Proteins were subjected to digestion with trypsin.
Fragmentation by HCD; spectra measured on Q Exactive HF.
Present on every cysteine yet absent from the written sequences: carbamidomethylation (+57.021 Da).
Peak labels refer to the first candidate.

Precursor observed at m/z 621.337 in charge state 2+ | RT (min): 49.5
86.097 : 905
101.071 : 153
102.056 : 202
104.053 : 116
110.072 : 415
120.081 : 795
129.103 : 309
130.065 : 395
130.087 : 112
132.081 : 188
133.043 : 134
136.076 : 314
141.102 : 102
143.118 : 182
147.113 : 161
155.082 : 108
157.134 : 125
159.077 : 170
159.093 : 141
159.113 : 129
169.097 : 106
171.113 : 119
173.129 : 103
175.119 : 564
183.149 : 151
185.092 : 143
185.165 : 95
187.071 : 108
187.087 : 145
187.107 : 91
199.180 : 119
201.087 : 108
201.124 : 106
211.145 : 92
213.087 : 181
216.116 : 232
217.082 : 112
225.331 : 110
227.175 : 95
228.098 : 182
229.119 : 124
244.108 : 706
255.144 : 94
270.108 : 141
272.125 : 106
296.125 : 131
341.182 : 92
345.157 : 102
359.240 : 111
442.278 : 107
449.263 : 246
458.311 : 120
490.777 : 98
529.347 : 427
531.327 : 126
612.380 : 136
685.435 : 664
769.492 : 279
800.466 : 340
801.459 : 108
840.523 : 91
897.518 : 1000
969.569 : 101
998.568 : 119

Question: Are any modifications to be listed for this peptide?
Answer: None to report.

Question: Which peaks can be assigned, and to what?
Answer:
mz,ion
175.119,y1
359.240,y3
458.311,y4
529.347,y5
685.435,y7
800.466,y8
897.518,y9
449.263,y9^2+
998.568,y10
244.108,b2
345.157,b3
490.777,y10-18^2+
216.116,a2
143.118,VA-28 internal
171.113,VA internal
185.092,PD-28 internal
213.087,PD internal
270.108,PDG internal
272.125,DGV internal
86.097,Imm-L/I
159.093,Imm-W

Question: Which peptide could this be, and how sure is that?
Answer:
1) GWTPDGVAVALR | 0.99

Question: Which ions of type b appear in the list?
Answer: b2 and b3.